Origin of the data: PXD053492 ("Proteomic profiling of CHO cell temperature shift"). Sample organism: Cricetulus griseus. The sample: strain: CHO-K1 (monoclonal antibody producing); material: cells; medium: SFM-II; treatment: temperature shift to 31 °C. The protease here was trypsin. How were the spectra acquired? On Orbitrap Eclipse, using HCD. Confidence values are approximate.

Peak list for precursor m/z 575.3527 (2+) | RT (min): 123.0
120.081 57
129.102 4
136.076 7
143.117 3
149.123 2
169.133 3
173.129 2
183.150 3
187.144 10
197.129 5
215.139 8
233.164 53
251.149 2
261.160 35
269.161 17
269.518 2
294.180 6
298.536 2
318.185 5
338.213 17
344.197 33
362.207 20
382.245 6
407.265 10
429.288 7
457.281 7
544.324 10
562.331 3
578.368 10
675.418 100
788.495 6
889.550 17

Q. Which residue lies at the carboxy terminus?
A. Leucine or isoleucine, L/I.

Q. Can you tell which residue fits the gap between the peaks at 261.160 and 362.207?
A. The interval measures 101.047 and matches threonine (T), residue mass 101.048.

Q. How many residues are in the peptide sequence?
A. A total of 10 residues.

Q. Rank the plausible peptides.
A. FLTLPPVLHL
Posterior probability: 99%
Also possible: nothing close

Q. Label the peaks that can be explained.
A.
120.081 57 imm(F)
129.102 4 unknown
136.076 7 unknown
143.117 3 unknown
149.123 2 unknown
169.133 3 internal PV-CO
173.129 2 unknown
183.150 3 unknown
187.144 10 internal LT-CO
197.129 5 internal PV
215.139 8 internal LT
233.164 53 a2
251.149 2 y2-H2O
261.160 35 b2
269.161 17 y2
269.518 2 unknown
294.180 6 internal PPV
298.536 2 unknown
318.185 5 unknown
338.213 17 y6++
344.197 33 b3-H2O
362.207 20 b3
382.245 6 y3
407.265 10 internal LPPV
429.288 7 unknown
457.281 7 b4-H2O
544.324 10 internal PPVLH
562.331 3 unknown
578.368 10 y5
675.418 100 y6
788.495 6 y7
889.550 17 y8

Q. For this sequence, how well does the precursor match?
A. The calculated m/z equals 575.3552; accordingly, the error equals -4.3 ppm.